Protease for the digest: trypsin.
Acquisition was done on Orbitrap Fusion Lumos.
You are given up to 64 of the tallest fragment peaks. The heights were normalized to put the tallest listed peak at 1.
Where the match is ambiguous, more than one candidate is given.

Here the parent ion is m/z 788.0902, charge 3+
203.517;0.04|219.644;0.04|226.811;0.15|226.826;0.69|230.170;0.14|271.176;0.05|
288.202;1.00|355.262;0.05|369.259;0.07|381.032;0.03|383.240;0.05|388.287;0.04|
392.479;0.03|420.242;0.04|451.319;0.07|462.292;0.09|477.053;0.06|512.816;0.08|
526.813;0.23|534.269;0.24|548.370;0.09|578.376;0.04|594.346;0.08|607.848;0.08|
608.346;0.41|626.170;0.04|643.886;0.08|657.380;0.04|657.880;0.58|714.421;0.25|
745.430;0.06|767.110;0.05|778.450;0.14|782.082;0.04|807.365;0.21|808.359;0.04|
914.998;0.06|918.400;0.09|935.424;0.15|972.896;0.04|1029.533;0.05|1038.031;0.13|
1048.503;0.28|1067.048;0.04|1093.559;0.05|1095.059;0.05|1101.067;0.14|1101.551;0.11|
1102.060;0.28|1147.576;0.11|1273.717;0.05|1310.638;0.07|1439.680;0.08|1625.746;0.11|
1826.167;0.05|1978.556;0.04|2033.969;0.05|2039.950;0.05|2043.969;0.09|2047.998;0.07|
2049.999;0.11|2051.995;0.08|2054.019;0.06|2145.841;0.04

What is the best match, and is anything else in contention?
[TMTpro]-K[TMTpro]GEEYVIQGTDMDLR (99%)

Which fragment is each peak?
288.202 y2, 534.269 y4, 807.365 y7, 935.424 y8, 1048.503 y9, 1147.576 y10, 1310.638 y11, 1439.680 y12, 1625.746 y14, 369.259 b1^2+, 462.292 b3^2+, 526.813 b4^2+, 608.346 b5^2+, 657.880 b6^2+, 714.421 b7^2+, 778.450 b8^2+, 914.998 b11^2+, 1038.031 b13^2+, 271.176 y2-NH3, 918.400 y8-NH3, 782.082 precursor-H2O^3+

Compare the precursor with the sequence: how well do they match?
Theory gives m/z 788.0905; the error is then -0.3 ppm.

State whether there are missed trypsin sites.
Number missed: 1, directly after K1.